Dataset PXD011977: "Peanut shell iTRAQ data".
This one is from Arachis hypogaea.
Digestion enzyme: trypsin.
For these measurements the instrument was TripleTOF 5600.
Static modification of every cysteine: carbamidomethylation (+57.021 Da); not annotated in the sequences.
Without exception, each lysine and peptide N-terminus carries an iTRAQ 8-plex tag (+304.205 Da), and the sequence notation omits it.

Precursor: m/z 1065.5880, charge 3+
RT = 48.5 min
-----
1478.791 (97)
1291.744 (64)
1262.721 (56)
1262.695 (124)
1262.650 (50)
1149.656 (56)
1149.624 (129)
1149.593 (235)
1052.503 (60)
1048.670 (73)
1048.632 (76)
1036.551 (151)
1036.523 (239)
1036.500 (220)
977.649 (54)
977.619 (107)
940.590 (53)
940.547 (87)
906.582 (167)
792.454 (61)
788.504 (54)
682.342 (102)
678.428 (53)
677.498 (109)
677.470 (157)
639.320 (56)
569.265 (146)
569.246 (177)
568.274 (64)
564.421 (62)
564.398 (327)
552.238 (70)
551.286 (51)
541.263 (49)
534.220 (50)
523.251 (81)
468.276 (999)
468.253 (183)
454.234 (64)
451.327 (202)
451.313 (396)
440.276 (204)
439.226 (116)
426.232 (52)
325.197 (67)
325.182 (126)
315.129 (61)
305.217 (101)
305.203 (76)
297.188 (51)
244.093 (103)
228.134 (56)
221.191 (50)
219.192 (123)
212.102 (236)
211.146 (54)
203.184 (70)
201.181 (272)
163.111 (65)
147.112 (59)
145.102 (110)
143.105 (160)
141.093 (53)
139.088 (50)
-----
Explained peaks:
mz,ion
451.313,y1
564.398,y2
677.498,y3
906.582,y5
977.619,y6
1048.670,y7
1291.744,y9
468.276,b1
792.454,b4
1036.523,b6
1149.624,b7
1262.695,b8
1478.791,b10
788.504,y4-NH3
440.276,a1
315.129,int. NEA
426.232,int. TPNI
439.226,int. PNIN
568.274,int. PNINE
682.342,int. PLNEDL
Candidate: YPLNEDLLTDTPNINEAATQLIK
Certainty: 0.99
Backbone bonds with an ion: 13 of 22; Source protein: Sulfite reductase [ferredoxin], chloroplastic (Ahy_B03g067018, A0A445A5G2); Residues: 84-106; Species: Arachis hypogaea; Residues whose order the peaks leave open: P2-N4, E5-D6, T9-D10, T11-I14, N15-E16, T19-Q20